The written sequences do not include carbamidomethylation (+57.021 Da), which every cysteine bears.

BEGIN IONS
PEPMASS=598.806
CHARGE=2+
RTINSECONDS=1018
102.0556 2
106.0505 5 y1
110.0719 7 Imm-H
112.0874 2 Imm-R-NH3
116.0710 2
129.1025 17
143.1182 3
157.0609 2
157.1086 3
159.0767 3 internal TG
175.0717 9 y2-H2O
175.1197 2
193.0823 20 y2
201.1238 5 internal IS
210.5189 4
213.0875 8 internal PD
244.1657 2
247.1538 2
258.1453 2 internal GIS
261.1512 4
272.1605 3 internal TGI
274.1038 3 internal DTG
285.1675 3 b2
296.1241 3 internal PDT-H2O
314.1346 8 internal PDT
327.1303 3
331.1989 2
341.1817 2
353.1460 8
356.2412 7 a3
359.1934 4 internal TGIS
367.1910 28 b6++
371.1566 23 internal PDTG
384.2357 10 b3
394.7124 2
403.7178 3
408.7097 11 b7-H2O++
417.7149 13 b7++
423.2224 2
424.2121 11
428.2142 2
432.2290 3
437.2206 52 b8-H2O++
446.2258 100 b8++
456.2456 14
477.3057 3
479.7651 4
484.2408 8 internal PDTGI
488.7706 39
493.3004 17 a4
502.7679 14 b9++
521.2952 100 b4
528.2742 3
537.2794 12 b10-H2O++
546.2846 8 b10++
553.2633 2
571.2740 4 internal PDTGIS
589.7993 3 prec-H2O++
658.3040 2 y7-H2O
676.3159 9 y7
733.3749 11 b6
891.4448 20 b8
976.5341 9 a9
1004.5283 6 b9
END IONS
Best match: RQVHPDTGISS
Probability: 0.99
Mods: none | Matched intensity: 79% | Bond coverage: 8 of 10 | Precursor neutral mass: 1195.597 Da

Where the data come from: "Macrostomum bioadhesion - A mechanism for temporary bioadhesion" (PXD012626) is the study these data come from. The biological source of the sample is Macrostomum lignano. Experimental condition: strain: DV1; material: tail tissue; extract: deglycosylated. Digestion enzyme: Lys-N. Peptides were fragmented with HCD and the spectra were recorded on Q Exactive.